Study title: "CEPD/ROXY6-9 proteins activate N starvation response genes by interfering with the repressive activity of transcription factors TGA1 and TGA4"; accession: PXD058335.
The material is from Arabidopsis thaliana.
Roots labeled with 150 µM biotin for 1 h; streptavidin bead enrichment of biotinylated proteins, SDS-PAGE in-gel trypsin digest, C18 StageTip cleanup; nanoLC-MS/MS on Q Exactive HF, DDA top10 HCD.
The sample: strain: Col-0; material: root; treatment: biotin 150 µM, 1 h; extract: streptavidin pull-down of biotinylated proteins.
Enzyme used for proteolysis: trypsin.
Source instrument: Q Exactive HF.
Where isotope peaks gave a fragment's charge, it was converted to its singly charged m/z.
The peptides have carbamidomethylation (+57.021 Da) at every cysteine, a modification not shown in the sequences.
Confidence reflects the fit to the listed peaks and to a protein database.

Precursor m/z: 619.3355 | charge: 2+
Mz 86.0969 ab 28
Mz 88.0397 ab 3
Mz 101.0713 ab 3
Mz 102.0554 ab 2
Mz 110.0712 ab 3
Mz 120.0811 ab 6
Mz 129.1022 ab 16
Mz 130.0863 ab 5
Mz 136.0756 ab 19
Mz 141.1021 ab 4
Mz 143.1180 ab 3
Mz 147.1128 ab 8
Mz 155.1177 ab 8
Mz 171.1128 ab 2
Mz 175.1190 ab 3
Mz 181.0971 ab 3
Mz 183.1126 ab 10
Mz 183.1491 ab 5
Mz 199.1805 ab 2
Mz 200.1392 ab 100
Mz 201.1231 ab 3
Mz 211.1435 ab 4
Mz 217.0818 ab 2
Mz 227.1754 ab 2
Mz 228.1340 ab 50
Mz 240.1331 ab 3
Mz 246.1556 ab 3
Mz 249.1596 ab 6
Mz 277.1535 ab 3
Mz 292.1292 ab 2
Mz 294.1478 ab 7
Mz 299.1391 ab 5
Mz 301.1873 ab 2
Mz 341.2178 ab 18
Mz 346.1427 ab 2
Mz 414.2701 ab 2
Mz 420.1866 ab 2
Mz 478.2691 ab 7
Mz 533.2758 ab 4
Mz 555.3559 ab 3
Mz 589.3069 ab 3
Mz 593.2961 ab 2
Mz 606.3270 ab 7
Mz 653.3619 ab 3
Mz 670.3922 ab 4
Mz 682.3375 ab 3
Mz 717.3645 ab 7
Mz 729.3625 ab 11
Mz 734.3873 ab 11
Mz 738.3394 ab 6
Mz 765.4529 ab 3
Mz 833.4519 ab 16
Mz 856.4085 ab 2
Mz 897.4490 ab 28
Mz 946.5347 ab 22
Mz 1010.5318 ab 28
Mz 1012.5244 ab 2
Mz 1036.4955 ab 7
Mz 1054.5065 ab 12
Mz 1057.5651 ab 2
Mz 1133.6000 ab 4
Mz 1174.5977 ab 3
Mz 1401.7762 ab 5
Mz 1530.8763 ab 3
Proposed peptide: NILYQQLAM(+15.99)K
Reliability: confident
Not ruled out: none in contention
Elemental formula: C55H92N14O16S; Calculated mass: 1236.6536 Da; Cleavages seen: 7 of 9; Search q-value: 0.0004; Order not shown by the fragments: N1-I2, L7-A8
Peaks accounted for:
Mz 86.0969 ab 28 assignment immonium L/I
Mz 88.0397 ab 3 assignment ?
Mz 101.0713 ab 3 assignment immonium Q
Mz 102.0554 ab 2 assignment ?
Mz 110.0712 ab 3 assignment ?
Mz 120.0811 ab 6 assignment ?
Mz 129.1022 ab 16 assignment y1-H2O
Mz 130.0863 ab 5 assignment y1-NH3
Mz 136.0756 ab 19 assignment immonium Y
Mz 141.1021 ab 4 assignment ?
Mz 143.1180 ab 3 assignment ?
Mz 147.1128 ab 8 assignment y1
Mz 155.1177 ab 8 assignment ?
Mz 171.1128 ab 2 assignment ?
Mz 175.1190 ab 3 assignment ?
Mz 181.0971 ab 3 assignment ?
Mz 183.1126 ab 10 assignment ?
Mz 183.1491 ab 5 assignment ?
Mz 199.1805 ab 2 assignment IL-CO internal
Mz 200.1392 ab 100 assignment a2
Mz 201.1231 ab 3 assignment ?
Mz 211.1435 ab 4 assignment ?
Mz 217.0818 ab 2 assignment ?
Mz 227.1754 ab 2 assignment IL internal
Mz 228.1340 ab 50 assignment b2
Mz 240.1331 ab 3 assignment ?
Mz 246.1556 ab 3 assignment ?
Mz 249.1596 ab 6 assignment LY-CO internal
Mz 277.1535 ab 3 assignment LY internal
Mz 292.1292 ab 2 assignment YQ internal
Mz 294.1478 ab 7 assignment y2
Mz 299.1391 ab 5 assignment ?
Mz 301.1873 ab 2 assignment y3-CH4SO
Mz 341.2178 ab 18 assignment b3
Mz 346.1427 ab 2 assignment ?
Mz 414.2701 ab 2 assignment y4-CH4SO
Mz 420.1866 ab 2 assignment YQQ internal
Mz 478.2691 ab 7 assignment y4
Mz 533.2758 ab 4 assignment ?
Mz 555.3559 ab 3 assignment ?
Mz 589.3069 ab 3 assignment ?
Mz 593.2961 ab 2 assignment ?
Mz 606.3270 ab 7 assignment y5
Mz 653.3619 ab 3 assignment ?
Mz 670.3922 ab 4 assignment y6-CH4SO
Mz 682.3375 ab 3 assignment ?
Mz 717.3645 ab 7 assignment y6-NH3
Mz 729.3625 ab 11 assignment ?
Mz 734.3873 ab 11 assignment y6
Mz 738.3394 ab 6 assignment ?
Mz 765.4529 ab 3 assignment ?
Mz 833.4519 ab 16 assignment y7-CH4SO
Mz 856.4085 ab 2 assignment ?
Mz 897.4490 ab 28 assignment y7
Mz 946.5347 ab 22 assignment y8-CH4SO
Mz 1010.5318 ab 28 assignment y8
Mz 1012.5244 ab 2 assignment ?
Mz 1036.4955 ab 7 assignment ?
Mz 1054.5065 ab 12 assignment ?
Mz 1057.5651 ab 2 assignment ?
Mz 1133.6000 ab 4 assignment ?
Mz 1174.5977 ab 3 assignment ?
Mz 1401.7762 ab 5 assignment ?
Mz 1530.8763 ab 3 assignment ?